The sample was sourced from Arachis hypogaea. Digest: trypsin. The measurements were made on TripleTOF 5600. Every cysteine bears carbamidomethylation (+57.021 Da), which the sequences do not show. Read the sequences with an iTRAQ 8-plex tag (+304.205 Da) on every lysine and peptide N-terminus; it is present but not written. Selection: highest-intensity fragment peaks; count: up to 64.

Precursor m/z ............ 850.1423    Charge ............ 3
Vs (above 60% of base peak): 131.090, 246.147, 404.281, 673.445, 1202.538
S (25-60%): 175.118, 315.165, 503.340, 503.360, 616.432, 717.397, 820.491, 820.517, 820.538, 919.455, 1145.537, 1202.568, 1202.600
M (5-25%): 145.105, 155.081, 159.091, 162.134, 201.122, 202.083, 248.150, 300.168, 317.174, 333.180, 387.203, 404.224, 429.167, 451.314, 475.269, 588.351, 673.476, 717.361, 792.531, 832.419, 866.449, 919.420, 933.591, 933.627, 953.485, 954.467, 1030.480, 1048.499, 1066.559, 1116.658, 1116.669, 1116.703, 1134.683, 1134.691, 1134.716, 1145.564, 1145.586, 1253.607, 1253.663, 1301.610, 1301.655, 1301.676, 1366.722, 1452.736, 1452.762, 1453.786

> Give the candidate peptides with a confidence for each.
* VVLGFLNSLVGPESDELAAASR [confident]

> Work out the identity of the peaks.
y1 (175.12), y4 (404.22), y5 (475.27), y6 (588.35), y7 (717.40), y8 (832.42), y9 (919.46), y10 (1048.50), y11 (1145.54), y12 (1202.57), y13 (1301.66), b1 (404.28), b2 (503.34), b3 (616.43), b4 (673.45), b5 (820.52), b6 (933.59), b8 (1134.68), y4-NH3 (387.20), y10-H2O (1030.48), b8-H2O (1116.67), a5 (792.53), LNS internal (315.17)